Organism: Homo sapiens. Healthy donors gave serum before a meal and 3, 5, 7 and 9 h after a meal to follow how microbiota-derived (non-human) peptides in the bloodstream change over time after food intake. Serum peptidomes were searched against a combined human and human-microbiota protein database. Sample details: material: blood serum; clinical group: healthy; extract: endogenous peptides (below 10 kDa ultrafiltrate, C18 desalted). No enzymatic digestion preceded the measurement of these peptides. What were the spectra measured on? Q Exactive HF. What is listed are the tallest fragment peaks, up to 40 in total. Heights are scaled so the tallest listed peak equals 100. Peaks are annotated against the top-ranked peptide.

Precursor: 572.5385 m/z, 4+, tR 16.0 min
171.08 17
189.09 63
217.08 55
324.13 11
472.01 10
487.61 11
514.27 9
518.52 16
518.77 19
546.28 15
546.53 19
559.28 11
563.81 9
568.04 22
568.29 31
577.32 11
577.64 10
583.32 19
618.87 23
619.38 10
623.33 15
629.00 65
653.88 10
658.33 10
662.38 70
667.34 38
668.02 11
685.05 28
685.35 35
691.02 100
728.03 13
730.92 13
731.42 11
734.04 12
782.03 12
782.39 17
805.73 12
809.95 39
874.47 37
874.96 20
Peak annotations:
| m/z | ion |
|---|---|
| 618.87 | y11++ |
| 662.38 | y12++ |
| 487.61 | y13+++ |
| 809.95 | y15++ |
| 874.47 | y16++ |
| 583.32 | y16+++ |
| 629.00 | y17+++ |
| 667.34 | y18+++ |
| 691.02 | y19+++ |
| 518.52 | y19++++ |
| 734.04 | y20+++ |
| 217.08 | b2+ |
| 653.88 | y12-NH3++ |
| 189.09 | a2+ |
| 568.04 | prec-H2O++++ |
| 324.13 | int. ADH |
| 518.77 | y19++++ 13C |
| 568.29 | prec-H2O++++ 13C |
Sequence: SEADHEGTHSTKRGHAKSRPV
Estimated confidence: 90%
Other possibilities: n/a
PTMs: none; Formula: C93H151N35O33; Mass error: +1.5 ppm; Bond coverage: 9 of 20; Protein match: Fibrinogen alpha chain (FGA, P02671); Location: 609-629; Species: Homo sapiens; Measured neutral mass: 2286.125 Da; Residues the ladder does not order: G7-T8, T11-V21